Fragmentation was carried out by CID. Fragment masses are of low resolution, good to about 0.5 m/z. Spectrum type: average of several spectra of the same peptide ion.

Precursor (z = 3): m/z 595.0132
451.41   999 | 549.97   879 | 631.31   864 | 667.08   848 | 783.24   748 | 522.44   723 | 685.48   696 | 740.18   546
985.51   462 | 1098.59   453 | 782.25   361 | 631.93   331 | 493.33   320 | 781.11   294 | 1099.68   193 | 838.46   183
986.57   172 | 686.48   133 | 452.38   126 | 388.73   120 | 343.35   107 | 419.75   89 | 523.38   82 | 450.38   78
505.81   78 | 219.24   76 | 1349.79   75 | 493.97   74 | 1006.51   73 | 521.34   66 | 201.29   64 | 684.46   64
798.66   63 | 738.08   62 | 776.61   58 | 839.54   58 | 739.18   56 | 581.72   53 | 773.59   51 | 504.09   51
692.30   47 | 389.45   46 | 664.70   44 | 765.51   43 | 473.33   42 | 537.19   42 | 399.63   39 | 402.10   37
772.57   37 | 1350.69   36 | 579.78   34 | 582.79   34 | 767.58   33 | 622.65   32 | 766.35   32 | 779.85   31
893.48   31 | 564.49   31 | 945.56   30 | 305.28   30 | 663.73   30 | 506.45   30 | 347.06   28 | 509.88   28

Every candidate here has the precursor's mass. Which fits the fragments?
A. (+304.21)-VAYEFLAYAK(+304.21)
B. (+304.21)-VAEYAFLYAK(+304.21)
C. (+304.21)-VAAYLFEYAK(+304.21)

Candidate B: (+304.21)-VAEYAFLYAK(+304.21).

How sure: near certain, 99%
Peak labels:
m/z 451.41: y1
m/z 522.44: y2
m/z 685.48: y3
m/z 343.35: y3(2+)
m/z 798.66: y4
m/z 945.56: y5
m/z 473.33: y5(2+)
m/z 767.58: b4
m/z 838.46: b5
m/z 419.75: b5(2+)
m/z 985.51: b6
m/z 493.33: b6(2+)
m/z 1098.59: b7
m/z 549.97: b7(2+)
m/z 631.31: b8(2+)
m/z 667.08: b9(2+)
m/z 452.38: y1 13C
m/z 523.38: y2 13C
m/z 686.48: y3 13C
m/z 839.54: b5 13C
m/z 986.57: b6 13C
m/z 1099.68: b7 13C